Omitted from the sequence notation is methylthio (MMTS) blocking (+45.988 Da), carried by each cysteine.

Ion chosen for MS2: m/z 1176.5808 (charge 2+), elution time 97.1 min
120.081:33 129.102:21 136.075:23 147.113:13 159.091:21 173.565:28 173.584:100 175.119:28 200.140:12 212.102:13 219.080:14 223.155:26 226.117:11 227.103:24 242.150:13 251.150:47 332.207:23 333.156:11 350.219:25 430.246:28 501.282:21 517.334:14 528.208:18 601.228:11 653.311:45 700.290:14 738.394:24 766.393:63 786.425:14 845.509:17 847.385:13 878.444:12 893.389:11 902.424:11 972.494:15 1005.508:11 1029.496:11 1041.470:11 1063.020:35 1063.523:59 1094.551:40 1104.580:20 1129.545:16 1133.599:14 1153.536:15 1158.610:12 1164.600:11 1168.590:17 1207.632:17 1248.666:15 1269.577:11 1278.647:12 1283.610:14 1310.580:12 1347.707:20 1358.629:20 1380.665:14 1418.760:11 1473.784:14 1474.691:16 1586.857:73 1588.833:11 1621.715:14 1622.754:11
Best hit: NIPEWDHLDFIWGLDAPWK - very likely, 90%
Molecular formula: C114H154N26O29; Calculated mass: 2351.1375 Da; Precursor mass error: +4.1 ppm; Explained intensity: 21%; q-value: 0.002; From protein: Lysosomal acid lipase/cholesteryl ester hydrolase (Lipa, Q9Z0M5); Protein positions: 366-384; Stretches of unproven order: N1-I2, P3-I11, G13-D15, P17-W18
Annotation: y17^2 M+1 = 1063.523; y17^2 = 1063.020; imm. F = 120.081; y3 = 430.246; y4 = 501.282; y1-18 = 129.102; imm. W = 159.091; y8 = 972.494; y7 = 786.425; b11 = 1380.665; y1 = 147.113; a2 = 200.140

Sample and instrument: Sample source (organism): Mus musculus. Experimental condition: material: lacrimal gland; strain: NOR/LtJ (NOD-derived); health: Sjögren's disease model (dry eye); time: 38 weeks of age; extract: urea lysate, S-Trap tryptic digest. Digestion was done with trypsin. Mass spectrometer Orbitrap Fusion ETD, fragmentation HCD.